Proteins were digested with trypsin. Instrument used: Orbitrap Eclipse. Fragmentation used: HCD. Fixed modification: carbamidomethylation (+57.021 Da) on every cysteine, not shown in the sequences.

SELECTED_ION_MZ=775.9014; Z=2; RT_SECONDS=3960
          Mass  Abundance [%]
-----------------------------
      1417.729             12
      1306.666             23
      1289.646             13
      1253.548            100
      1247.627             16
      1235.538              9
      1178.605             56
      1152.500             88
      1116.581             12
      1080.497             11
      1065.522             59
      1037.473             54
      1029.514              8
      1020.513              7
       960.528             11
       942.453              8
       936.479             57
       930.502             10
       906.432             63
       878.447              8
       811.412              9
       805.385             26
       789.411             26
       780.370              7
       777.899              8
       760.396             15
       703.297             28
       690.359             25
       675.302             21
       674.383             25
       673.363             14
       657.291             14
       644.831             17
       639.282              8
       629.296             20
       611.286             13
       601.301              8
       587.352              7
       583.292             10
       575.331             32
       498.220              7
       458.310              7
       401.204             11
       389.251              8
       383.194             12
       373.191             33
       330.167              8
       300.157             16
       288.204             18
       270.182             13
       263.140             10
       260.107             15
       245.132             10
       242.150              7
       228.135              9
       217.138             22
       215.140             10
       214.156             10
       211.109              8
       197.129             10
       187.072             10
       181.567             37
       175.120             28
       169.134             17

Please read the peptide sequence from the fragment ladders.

Precursor m/z 775.9014, charge 2+, neutral mass 1549.788 Da.

y ions, from the C-terminus, starting at water plus a proton (19.018):
y1 175.120: +156.102 = R
y2 288.204: +113.084 = L/I
y 458.310: +170.106 = a gap that could be A + V, or G + L/I
y 587.352: +129.042 = E
y 674.383: +87.031 = S
y 789.411: +115.028 = D
y 936.479: +147.068 = F
y 1065.522: +129.043 = E
y 1178.605: +113.083 = L/I
y 1306.666: +128.061 = Q
Last y ion to MH+: 244.13 = a gap that could be F + P, or L/I + M

From a start of one proton (1.007), the b ions read from the N-terminal end:
b2 245.132: +244.125 = a gap that could be F + P, or L/I + M
b3 373.191: +128.059 = Q

That gives [gap 244.125]QLEFDSE[gap 170.106]LR; these steps do not settle the rest. L stands for leucine or isoleucine, which have the same mass.

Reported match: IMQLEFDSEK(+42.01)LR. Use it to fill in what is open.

244.125: IM, 244.125 by calculation
170.106: K(+42.01), 170.106 by calculation
Peptide mass: 1549.781 Da (calculated).

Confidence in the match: high, 99%
Fragment matches: {"y(1) +R": 175.120, "y(2) +L": 288.204, "y(3) +K(+42.01)": 458.310, "y(4) +E": 587.352, "y(5) +S": 674.383, "y(6) +D": 789.411, "y(7) +F": 936.479, "y(8) +E": 1065.522, "y(9) +L": 1178.605, "y(10) +Q": 1306.666, "b(2) +IM": 245.132, "b(3) +Q": 373.191, "y(10)-NH3": 1289.646, "y(10)-H2O++": 644.831, "a(2)": 217.138}
Probable co-eluting peptide: ADITDMTDDWTIR [z=2] - b(2) 187.072, b(3) 300.157, y(3) 389.251, b(4) 401.204, y(4) 575.331, y(5) 690.359, y(6) 805.385, y(7) 906.432, y(8) 1037.473, y(9) 1152.500, y(10) 1253.548